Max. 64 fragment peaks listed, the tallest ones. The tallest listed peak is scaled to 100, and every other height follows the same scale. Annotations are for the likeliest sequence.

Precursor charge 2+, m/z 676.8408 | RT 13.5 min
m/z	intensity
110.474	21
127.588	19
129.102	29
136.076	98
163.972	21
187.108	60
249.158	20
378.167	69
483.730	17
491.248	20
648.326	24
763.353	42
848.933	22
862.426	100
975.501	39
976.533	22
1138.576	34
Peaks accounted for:
* 648.326 = y5
* 763.353 = y6
* 862.426 = y7
* 975.501 = y8
* 1138.576 = y9
* 378.167 = b3
* 491.248 = b4
* 129.102 = y1-H2O
* 187.108 = a2
* 136.076 = imm(Y)
Leading candidate: DVYIVDTDERK
Posterior probability: 0.99
Modifications: none | Matched intensity: 78% | Bond coverage: 5 of 10 | Source protein: FAD-binding oxidoreductase (CPZ25_002245, A0A4P9C684) | Measured neutral mass: 1351.667 Da

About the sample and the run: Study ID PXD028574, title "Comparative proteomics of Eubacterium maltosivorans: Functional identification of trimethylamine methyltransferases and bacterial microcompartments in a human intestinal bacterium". Biological source: Eubacterium maltosivorans. Conditions of this sample: material: cells; medium: basal medium with 2.5 g/L peptone and 2.5 g/L yeast extract; treatment: betaine; dose: 20 mM; time: late exponential phase. Protease: trypsin. Spectra were acquired by HCD fragmentation; the instrument was Orbitrap Exploris 480.